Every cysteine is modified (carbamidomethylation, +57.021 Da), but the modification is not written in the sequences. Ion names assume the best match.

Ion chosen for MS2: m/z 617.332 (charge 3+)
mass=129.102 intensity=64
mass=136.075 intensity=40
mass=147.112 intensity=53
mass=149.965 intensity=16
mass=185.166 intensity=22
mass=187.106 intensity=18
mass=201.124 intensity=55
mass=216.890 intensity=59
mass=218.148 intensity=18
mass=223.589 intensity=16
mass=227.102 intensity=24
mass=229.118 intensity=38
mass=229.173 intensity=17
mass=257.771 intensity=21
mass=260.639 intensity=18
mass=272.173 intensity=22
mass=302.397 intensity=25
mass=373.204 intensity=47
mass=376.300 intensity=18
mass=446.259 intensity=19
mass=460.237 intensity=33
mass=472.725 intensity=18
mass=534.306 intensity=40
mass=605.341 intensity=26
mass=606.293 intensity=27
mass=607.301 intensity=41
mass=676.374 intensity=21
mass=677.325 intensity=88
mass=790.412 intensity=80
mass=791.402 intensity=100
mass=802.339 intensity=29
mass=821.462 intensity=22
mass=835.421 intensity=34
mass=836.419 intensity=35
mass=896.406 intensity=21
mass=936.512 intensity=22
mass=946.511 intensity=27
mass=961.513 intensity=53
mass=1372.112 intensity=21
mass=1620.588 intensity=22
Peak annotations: 147.112 = y1 +K, 446.259 = y4 +IGE, 606.293 = y5 +C, 677.325 = y6 +A, 790.412 = y7 +I, 946.511 = y9 +GV, 534.306 = b5, 605.341 = b6 +A, 791.402 = b8 +EG, 961.513 = b10 +LG, 129.102 = y1-H2O
Peptide matches:
1. [Acetyl]-VAHALAEGLGVIACIGEK, tentative, 60%
Neutral mass: 1848.974 Da

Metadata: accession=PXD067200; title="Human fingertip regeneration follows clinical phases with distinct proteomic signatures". Sample: Homo sapiens. Sample conditions: material: wound fluid; clinical group: fingertip amputation wound; treatment: silicone finger cap. The protease here was trypsin. Mass spectrometer: Q Exactive HF.